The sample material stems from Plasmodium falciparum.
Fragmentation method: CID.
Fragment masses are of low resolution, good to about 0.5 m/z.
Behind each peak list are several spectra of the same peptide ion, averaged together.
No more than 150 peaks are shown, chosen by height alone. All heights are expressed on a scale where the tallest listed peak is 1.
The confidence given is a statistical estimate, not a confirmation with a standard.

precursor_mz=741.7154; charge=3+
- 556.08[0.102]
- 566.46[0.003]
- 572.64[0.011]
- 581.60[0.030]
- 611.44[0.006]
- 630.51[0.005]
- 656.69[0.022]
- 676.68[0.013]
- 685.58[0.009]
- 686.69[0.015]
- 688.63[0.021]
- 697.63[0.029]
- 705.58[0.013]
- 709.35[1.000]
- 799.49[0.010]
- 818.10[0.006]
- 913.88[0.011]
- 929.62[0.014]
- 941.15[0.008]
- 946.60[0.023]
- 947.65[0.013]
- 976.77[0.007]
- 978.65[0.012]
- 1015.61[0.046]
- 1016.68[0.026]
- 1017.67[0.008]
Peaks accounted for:
* 709.35 = parent-H3PO4+++
* 556.08 = b9++
* 1015.61 = y9-H3PO4
* 1016.68 = y9-H3PO4 iso1
* 946.60 = y8
* 947.65 = y8 iso1
Proposed peptide: RNIPLKEMKS(ph)NENTIISR
Match confidence: very weak
Competing matches: RNIPLKEMKSNENTIIS(ph)R [very weak]; RNIPLKEMKSNENT(ph)IISR [very weak]